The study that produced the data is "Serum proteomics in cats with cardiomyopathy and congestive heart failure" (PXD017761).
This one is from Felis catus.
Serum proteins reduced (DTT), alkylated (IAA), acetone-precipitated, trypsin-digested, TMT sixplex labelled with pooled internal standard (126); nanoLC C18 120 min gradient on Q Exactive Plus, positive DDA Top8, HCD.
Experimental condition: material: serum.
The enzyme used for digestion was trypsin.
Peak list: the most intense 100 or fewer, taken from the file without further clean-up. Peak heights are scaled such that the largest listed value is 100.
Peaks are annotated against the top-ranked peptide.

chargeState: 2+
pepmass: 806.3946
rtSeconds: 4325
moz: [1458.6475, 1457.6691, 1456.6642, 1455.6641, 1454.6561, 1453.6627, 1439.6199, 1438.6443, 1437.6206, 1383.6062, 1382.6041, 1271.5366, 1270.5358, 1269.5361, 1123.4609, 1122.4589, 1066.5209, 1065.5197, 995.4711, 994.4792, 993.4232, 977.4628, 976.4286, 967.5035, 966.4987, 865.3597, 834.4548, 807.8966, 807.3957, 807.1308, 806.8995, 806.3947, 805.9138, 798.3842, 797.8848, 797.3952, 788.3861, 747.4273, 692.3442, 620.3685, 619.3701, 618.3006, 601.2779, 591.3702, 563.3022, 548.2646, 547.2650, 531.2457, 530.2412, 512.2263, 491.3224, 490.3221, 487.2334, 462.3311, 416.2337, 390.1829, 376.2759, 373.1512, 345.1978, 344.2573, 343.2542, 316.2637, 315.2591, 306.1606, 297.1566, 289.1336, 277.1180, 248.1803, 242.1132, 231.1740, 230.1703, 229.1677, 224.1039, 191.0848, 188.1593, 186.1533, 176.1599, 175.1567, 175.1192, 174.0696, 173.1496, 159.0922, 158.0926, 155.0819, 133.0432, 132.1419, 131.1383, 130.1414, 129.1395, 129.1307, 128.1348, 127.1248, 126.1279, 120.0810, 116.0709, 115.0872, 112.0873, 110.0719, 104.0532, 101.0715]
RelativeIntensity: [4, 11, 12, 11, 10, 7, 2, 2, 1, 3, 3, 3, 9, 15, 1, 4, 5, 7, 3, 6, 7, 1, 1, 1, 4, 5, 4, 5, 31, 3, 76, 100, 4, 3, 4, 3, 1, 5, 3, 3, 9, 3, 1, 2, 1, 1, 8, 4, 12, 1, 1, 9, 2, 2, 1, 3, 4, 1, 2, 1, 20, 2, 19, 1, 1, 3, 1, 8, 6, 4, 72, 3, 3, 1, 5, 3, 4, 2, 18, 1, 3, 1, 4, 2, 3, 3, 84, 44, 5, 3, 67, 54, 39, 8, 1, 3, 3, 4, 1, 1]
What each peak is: 806.3947 = p++, 131.1383 = reporter, 806.8995 = p++ 13C, 230.1703 = whole tag, 128.1348 = reporter, 127.1248 = reporter, 130.1414 = reporter, 126.1279 = reporter, 807.3957 = p++ 13C2, 343.2542 = b1+, 315.2591 = a1+, 175.1192 = y1+, 1269.5361 = y11+, 530.2412 = y5-NH3+, 1270.5358 = y11+ 13C, 619.3701 = b3+, 490.3221 = b2+, 547.2650 = y5+, 120.0810 = F immonium, 993.4232 = y9+, 1065.5197 = b7+, 994.4792 = b6+, 242.1132 = int(PGS), 747.4273 = b4+, 807.8966 = p++ 13C3, 1066.5209 = b7+ 13C, 129.1395 = reporter, 865.3597 = y8+, 1122.4589 = y10+, 158.0926 = y1-NH3+, 531.2457 = y5-NH3+ 13C, 834.4548 = b5+, 797.8848 = p-NH3++, 231.1740 = whole tag 13C, 1271.5366 = y11+ 13C2, 620.3685 = b3+ 13C, 224.1039 = int(PGS-H2O), 289.1336 = y2-NH3+, 129.1307 = reporter, 132.1419 = reporter 13C, 618.3006 = y6+, 133.0432 = C(cam) immonium, 797.3952 = p-H2O++, 798.3842 = p-NH3++ 13C, 112.0873 = R-NH3 immonium, 462.3311 = a2+, 591.3702 = a3+, 155.0819 = int(PG), 316.2637 = a1+ 13C, 1123.4609 = y10+ 13C, 277.1180 = int(FE), 101.0715 = Q immonium, 344.2573 = b1+ 13C, 306.1606 = y2+, 373.1512 = int(PGSM), 977.4628 = b6-NH3+, 548.2646 = y5+ 13C, 491.3224 = b2+ 13C, 601.2779 = y6-NH3+, 104.0532 = M immonium
Suggested sequence: (tmt)-IFEQSC(cam)APGSMR
Estimated confidence: confident, 99%
Alternatives: -
Chemical formula: C65[13C]4H111N18[15N]O21S2; Mass error: -0.1 ppm; Explained intensity: 85%; From protein: Serotransferrin (TF, A0ABI7XZV6); Order not shown by the fragments: P8-S10